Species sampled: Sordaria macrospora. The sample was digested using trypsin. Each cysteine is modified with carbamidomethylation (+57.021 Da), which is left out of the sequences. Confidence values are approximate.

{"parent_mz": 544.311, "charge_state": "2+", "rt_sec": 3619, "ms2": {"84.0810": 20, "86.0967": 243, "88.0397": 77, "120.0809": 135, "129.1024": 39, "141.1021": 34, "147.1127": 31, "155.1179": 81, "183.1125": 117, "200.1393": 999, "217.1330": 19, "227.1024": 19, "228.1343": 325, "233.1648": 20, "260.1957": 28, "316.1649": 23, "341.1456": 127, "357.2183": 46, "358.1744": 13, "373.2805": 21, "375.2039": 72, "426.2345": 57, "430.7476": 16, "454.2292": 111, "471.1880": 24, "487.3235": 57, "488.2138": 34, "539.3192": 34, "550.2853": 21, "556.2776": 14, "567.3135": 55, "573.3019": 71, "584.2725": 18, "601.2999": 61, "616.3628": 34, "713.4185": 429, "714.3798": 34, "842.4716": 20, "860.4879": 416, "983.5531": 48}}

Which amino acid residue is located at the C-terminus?
K = lysine.

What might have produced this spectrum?
NIFPENILK
Probability correct: 0.99

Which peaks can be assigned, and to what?
84.0810 K-NH3 immonium, 86.0967 L/I immonium, 120.0809 F immonium, 129.1024 y1-H2O, 147.1127 y1, 200.1393 a2, 227.1024 int. PE, 228.1343 b2, 260.1957 y2, 341.1456 int. PEN, 358.1744 b3-NH3, 373.2805 y3, 375.2039 b3, 430.7476 y7^2, 454.2292 int. PENI, 487.3235 y4, 488.2138 int. FPEN, 567.3135 int. PENIL, 573.3019 a5, 584.2725 b5-NH3, 601.2999 b5, 616.3628 y5, 713.4185 y6, 842.4716 y7-H2O, 860.4879 y7

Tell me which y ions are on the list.
y1, y2, y3, y4, y5, y6 and y7.